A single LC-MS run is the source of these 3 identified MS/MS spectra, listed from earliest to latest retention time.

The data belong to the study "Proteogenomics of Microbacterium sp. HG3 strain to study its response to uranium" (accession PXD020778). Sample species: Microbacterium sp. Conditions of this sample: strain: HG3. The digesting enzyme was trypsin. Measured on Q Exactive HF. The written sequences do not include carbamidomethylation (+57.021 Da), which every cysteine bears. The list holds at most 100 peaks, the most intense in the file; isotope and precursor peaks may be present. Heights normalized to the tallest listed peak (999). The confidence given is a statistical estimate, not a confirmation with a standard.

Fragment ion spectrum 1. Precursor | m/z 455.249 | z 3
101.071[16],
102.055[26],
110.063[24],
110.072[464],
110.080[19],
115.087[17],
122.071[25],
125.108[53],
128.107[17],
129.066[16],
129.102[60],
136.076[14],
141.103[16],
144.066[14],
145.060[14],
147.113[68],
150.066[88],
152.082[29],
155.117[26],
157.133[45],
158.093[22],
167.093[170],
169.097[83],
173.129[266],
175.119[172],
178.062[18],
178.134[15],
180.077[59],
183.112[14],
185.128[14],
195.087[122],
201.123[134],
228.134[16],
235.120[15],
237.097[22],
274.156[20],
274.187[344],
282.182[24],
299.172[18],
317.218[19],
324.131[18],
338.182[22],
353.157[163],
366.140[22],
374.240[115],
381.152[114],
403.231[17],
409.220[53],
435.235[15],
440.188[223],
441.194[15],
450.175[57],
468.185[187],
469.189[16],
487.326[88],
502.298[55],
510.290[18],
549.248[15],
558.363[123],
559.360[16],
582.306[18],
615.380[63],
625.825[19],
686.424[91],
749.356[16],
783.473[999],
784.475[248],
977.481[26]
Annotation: 102.055 [imm E]; 110.072 [imm H]; 141.103 [internal PA-CO]; 145.060 [internal SG]; 157.133 [internal AI-CO]; 158.093 [y1-NH3]; 167.093 [internal GH-CO]; 169.097 [internal PA]; 173.129 [a2]; 175.119 [y1]; 183.112 [b2-H2O]; 185.128 [internal AI]; 195.087 [internal GH]; 201.123 [b2]; 235.120 [internal HP]; 274.187 [y2]; 282.182 [internal PAI]; 324.131 [internal EGH]; 381.152 [internal GEGH]; 403.231 [y3]; 502.298 [y4]; 510.290 [internal PAIVE]; 582.306 [y11++]; 615.380 [y5]; 625.825 [y12++]; 686.424 [y6]; 749.356 [b8]; 783.473 [y7]; 784.475 [y7 isotope]
Possible identities: {"LSGEGHPAIVEVR": 0.99}
Backbone bonds with an ion: 9 of 12; Observed mass: 1362.725 Da

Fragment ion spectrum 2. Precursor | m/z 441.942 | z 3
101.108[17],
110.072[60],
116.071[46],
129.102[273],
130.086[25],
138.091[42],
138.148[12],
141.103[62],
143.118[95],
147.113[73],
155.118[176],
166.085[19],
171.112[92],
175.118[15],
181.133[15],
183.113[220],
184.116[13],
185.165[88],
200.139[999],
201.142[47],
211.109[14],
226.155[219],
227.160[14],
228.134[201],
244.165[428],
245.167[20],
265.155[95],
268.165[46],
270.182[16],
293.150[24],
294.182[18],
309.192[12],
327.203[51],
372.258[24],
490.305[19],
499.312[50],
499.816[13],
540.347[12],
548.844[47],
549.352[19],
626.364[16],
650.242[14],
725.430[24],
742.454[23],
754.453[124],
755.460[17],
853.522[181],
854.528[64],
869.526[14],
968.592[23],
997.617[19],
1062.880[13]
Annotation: 101.108 [imm K]; 129.102 [y1-H2O]; 130.086 [y1-NH3]; 143.118 [internal VA-CO]; 147.113 [y1]; 171.112 [internal VA]; 200.139 [a2]; 201.142 [a2 isotope]; 211.109 [b2-NH3]; 226.155 [y2-H2O]; 227.160 [y2-H2O isotope]; 228.134 [b2]; 244.165 [y2]; 245.167 [y2 isotope]; 270.182 [internal VAV]; 309.192 [b3-H2O]; 327.203 [b3]; 372.258 [y3]; 490.305 [y9-H2O++]; 499.312 [y9++]; 499.816 [y9++ isotope]; 548.844 [y10++]; 997.617 [y9]
Possible identities: {"NLVAVLRGEKPK": 0.90}
Backbone bonds with an ion: 5 of 11; Observed mass: 1322.804 Da

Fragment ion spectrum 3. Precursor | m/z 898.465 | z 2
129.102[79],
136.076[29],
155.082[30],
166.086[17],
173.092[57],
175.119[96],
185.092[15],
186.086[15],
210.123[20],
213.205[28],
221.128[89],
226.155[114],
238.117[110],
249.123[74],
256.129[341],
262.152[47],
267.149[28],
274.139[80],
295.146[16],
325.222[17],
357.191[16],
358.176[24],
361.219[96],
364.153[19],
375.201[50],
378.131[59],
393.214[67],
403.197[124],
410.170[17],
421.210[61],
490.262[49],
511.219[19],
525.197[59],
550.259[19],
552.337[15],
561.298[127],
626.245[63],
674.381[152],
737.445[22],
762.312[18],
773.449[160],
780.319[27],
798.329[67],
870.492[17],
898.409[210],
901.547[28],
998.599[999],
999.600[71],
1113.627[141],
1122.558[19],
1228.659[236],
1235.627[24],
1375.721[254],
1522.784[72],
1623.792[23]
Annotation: 155.082 [b2-H2O]; 173.092 [b2]; 175.119 [y1]; 221.128 [internal TF-CO]; 226.155 [internal PK]; 249.123 [internal TF]; 256.129 [b3-H2O]; 262.152 [y2]; 267.149 [internal FF-CO]; 274.139 [b3]; 295.146 [internal FF]; 325.222 [internal PKV]; 361.219 [y3]; 378.131 [internal FDD]; 393.214 [a4]; 403.197 [b4-H2O]; 410.170 [internal FFD]; 421.210 [b4]; 490.262 [y4]; 511.219 [internal TFFD]; 525.197 [internal FFDD]; 550.259 [b5-H2O]; 561.298 [y5]; 674.381 [y6]; 773.449 [y7]; 780.319 [b7-H2O]; 798.329 [b7]; 901.547 [y8]; 998.599 [y9]; 999.600 [y9 isotope]; 1113.627 [y10]; 1122.558 [b10]; 1228.659 [y11]; 1235.627 [b11]; 1375.721 [y12]; 1522.784 [y13]
Possible identities: {"ATTFFDDPKVIAEVSR": 0.99}
Backbone bonds with an ion: 14 of 15; Observed mass: 1794.915 Da